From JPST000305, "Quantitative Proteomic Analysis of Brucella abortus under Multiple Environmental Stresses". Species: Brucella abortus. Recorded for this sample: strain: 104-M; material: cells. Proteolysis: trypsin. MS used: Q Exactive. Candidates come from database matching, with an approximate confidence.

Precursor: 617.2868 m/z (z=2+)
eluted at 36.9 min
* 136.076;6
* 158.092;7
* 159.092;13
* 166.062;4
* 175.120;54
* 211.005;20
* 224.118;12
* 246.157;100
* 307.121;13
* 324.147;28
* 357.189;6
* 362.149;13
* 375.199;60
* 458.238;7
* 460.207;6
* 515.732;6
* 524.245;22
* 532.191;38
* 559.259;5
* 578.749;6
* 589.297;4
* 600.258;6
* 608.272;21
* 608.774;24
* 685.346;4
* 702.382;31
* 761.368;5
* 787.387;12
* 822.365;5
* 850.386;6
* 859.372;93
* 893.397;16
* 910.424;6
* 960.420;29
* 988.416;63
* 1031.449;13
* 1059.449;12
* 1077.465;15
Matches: {"WHADIVDEAR with a sodium ion in place of a proton (+21.982 Da) (unlocalised)": "90%"}
From protein: 6,7-dimethyl-8-ribityllumazine synthase 2 (ribH2, P61711) | Residues: 20-29 | Species: Brucella abortus | Observed mass: 1232.559 Da
Fragment assignments: y1 175.120, y2 246.157, y3 375.199, y5 589.297, y6 702.382, y8 910.424, y9++ 524.245, b2 324.147, b4 532.191, b7 859.372, b8 988.416, b9 1059.449, y1-NH3 158.092, y3-H2O 357.189, y6-NH3 685.346, y7-NH3 822.365, y8-NH3 893.397, y9-NH3++ 515.732, a8 960.420, p-NH3++ 608.774, immonium W 159.092